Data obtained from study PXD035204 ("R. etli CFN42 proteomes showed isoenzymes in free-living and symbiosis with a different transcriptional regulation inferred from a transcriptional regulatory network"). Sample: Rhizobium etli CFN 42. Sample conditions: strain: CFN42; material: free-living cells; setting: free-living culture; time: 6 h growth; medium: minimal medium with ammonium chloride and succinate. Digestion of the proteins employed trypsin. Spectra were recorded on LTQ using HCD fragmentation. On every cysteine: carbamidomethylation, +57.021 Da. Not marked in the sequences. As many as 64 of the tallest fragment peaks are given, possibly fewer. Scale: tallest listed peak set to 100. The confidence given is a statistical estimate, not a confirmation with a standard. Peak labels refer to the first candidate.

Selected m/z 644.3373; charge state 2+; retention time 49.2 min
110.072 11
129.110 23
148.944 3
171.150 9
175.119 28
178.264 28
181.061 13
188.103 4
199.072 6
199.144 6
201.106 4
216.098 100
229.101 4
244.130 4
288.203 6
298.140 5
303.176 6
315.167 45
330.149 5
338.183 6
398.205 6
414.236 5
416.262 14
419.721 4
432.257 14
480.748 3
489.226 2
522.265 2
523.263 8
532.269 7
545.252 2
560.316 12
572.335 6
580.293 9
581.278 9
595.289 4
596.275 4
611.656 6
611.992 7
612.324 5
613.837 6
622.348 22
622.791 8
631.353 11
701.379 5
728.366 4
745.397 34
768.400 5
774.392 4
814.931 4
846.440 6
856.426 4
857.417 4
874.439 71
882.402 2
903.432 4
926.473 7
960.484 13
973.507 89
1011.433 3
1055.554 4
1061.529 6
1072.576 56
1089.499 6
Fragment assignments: 175.119: y1 +R; 288.203: y2 +L; 432.257: y4 +GS; 560.316: y5 +Q; 631.353: y6 +A; 745.397: y7 +N; 874.439: y8 +E; 973.507: y9 +V; 1072.576: y10 +V; 216.098: b2 +SQ; 315.167: b3 +V; 414.236: b4 +V; 857.417: y8-NH3; 1055.554: y10-NH3; 199.072: b2-NH3; 298.140: b3-NH3; 188.103: a2; 171.150: internal VV-CO; 199.144: internal VV
Peptide: SQVVENAQGSLR
Est. probability: 0.99
Precursor mass error: +1.7 ppm; Intensity explained: 62%; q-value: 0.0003; Source protein: 3-dehydroshikimate dehydratase (RHE_PC00215, Q2K1Q9); Location: 480-491; Observed mass: 1286.660 Da